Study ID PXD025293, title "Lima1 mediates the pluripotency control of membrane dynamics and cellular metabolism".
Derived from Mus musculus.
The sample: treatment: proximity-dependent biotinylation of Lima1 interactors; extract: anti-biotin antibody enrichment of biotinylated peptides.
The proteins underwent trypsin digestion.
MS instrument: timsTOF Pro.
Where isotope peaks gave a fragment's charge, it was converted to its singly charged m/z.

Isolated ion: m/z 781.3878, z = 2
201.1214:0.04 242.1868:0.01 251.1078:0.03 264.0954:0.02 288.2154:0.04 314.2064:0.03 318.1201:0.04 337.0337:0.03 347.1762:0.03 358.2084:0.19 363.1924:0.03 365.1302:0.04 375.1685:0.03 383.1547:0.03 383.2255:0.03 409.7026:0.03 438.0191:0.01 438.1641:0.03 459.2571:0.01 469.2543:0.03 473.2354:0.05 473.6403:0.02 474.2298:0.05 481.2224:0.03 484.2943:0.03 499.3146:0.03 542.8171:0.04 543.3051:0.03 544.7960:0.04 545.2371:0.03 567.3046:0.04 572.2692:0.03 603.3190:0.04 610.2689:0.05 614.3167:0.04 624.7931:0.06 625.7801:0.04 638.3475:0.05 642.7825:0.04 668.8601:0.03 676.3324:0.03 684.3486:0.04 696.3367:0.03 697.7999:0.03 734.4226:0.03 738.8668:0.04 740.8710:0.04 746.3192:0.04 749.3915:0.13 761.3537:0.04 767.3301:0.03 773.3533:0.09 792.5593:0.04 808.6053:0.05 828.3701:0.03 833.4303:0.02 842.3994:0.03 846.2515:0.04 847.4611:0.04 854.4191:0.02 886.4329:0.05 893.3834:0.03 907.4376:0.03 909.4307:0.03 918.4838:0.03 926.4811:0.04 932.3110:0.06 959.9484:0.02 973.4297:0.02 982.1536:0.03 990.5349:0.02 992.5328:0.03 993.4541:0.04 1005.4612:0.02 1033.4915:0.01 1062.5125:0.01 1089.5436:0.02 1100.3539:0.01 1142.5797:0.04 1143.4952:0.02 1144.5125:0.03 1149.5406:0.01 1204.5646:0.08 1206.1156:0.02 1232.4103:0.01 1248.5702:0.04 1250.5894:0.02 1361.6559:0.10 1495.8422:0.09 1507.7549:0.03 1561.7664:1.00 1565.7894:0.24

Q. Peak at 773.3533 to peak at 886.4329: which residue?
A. With a residue mass of 113.0841, leucine or isoleucine (L/I) matches the gap of 113.0796.

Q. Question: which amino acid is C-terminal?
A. Lysine, written K.

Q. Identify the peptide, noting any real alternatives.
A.
* SLLSQM[+15.9949]LHYDPNK: 99%

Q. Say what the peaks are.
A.
201.1214  b(2)
314.2064  b(3)
358.2084  y(3)
383.2255  b(4)-H2O
473.2354  y(4)
572.2692  y(9)-H2O++
624.7931  y(10)++
676.3324  b(6)
749.3915  p-CH4SO++
773.3533  y(6)
886.4329  y(7)
926.4811  b(8)
1033.4915  y(8)
1089.5436  b(9)
1144.5125  y(9)-NH3
1204.5646  b(10)
1248.5702  y(10)
1361.6559  y(11)
1561.7664  p